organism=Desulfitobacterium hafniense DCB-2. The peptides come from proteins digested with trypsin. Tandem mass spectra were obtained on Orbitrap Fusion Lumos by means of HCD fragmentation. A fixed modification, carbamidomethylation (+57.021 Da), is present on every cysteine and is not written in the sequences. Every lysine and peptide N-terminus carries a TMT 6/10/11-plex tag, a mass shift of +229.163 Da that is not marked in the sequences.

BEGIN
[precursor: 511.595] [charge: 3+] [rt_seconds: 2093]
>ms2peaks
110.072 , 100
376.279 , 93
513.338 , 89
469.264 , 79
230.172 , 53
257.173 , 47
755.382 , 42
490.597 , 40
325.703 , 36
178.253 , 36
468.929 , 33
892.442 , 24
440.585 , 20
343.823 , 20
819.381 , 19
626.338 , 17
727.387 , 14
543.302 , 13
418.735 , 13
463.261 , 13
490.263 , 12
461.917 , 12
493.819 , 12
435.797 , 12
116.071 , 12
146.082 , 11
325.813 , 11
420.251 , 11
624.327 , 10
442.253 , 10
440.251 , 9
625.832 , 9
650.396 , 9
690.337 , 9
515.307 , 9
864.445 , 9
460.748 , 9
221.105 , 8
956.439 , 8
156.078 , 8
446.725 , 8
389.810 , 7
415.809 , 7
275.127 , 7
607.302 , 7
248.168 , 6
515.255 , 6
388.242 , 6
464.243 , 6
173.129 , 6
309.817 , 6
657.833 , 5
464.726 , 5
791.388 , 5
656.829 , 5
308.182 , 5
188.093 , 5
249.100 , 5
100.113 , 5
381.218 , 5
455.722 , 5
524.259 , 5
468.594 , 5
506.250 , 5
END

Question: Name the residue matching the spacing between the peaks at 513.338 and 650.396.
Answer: A difference of 137.058 is observed; it matches histidine (H), residue mass 137.059.

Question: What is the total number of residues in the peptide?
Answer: 8 residues.

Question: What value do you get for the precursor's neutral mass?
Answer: Using (m/z − 1.00728) × 3, the mass is 1531.763 Da.

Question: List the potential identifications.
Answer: M[Oxidation]ETM[Oxidation]EHHK
Estimated confidence: 0.98
Competing matches: none found

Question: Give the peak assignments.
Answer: 110.072 H immonium, 230.172 intact tag, 257.173 y2++, 325.703 y3++, 376.279 y1, 381.218 y4-H2O++, 442.253 b2-CH4SO, 490.263 precursor-CH4SO+++, 506.250 b2, 513.338 y2, 543.302 b3-CH4SO, 607.302 b3, 650.396 y3, 690.337 b4-CH4SO, 819.381 b5-CH4SO, 956.439 b6-CH4SO